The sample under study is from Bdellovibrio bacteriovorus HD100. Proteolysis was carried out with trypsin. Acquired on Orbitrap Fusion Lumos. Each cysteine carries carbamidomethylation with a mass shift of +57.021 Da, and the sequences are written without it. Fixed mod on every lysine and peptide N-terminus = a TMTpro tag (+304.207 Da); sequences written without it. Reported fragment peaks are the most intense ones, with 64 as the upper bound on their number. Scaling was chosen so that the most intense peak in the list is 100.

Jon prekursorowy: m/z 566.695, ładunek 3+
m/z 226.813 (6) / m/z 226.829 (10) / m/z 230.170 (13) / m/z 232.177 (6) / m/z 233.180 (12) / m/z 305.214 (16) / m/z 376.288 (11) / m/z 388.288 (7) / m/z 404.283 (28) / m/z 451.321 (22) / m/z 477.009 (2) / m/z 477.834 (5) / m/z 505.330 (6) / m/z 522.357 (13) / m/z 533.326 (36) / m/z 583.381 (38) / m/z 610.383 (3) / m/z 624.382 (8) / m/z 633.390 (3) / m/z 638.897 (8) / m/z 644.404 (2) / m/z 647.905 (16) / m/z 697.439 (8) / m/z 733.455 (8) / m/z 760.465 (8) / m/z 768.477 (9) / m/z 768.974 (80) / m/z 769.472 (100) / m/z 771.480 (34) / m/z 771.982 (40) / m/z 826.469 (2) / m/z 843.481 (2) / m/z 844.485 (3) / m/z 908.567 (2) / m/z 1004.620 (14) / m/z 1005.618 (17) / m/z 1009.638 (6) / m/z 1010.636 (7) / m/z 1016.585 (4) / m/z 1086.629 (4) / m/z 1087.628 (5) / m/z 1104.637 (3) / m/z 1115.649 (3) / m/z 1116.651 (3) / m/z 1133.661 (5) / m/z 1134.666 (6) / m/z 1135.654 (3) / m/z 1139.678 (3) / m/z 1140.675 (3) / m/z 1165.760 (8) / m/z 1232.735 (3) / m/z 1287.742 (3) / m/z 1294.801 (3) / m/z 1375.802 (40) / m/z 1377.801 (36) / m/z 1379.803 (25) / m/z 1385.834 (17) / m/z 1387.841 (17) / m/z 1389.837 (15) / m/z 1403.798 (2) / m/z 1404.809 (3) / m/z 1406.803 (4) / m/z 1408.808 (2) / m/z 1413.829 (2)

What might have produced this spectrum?
VEPNKAK 99%

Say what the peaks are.
451.32 y1
522.36 y2
477.83 y3 2+
1165.76 y5
583.38 y5 2+
1294.80 y6
647.91 y6 2+
404.28 b1
533.33 b2
624.38 b6 2+
638.90 y6-H2O 2+
376.29 a1
505.33 a2
644.40 int. PNK
305.21 intact tag

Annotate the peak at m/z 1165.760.
m/z 1165.760 is y5: the last 5 residues (PNKAK), charge 1+.

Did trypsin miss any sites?
1 missed, following K5.

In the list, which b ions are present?
b1, b2 and b6.